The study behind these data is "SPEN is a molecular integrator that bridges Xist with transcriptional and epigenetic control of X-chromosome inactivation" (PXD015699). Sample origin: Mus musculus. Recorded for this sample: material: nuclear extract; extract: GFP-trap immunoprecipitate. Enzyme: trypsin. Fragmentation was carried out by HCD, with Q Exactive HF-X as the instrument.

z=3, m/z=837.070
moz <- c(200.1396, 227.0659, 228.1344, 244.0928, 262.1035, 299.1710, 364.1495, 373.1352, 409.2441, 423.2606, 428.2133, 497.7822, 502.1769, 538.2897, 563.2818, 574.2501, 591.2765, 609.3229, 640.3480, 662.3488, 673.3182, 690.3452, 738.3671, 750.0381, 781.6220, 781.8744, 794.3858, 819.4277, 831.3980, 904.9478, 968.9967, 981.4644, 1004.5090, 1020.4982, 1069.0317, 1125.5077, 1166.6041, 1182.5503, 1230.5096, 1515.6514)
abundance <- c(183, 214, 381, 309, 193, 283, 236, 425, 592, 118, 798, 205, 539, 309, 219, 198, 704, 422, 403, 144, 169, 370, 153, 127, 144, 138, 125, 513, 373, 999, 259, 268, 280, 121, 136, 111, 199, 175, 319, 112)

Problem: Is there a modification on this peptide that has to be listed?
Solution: Yes: acetylation on the N-terminus.

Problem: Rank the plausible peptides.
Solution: (ac)-SDQEAKPSTEDLGDKKEGEYIK
Conf.: secure
Other possibilities: none found

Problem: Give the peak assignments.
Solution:
ion	m/z
y3	423.2606
y5	609.3229
y6	738.3671
y8(2+)	497.7822
y10	1166.6041
y11(2+)	640.3480
y16(2+)	904.9478
y17(2+)	968.9967
y18(2+)	1004.5090
y19(2+)	1069.0317
b3	373.1352
b4	502.1769
b11	1230.5096
b14	1515.6514
b20(2+)	1125.5077
b2-H2O	227.0659
parent-NH3(3+)	831.3980
AK internal	200.1396
DQ internal	244.0928

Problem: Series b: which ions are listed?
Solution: b3, b4, b11, b14 and b20.

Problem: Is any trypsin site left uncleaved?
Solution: 2; cleavage was missed after K15 and K16.

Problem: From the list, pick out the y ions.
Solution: y3, y5, y6, y8, y10, y11, y16, y17, y18 and y19.

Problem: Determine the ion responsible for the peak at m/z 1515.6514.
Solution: At m/z 1515.6514: b14, corresponding to the first 14 residues (SDQEAKPSTEDLGD), charge 1+.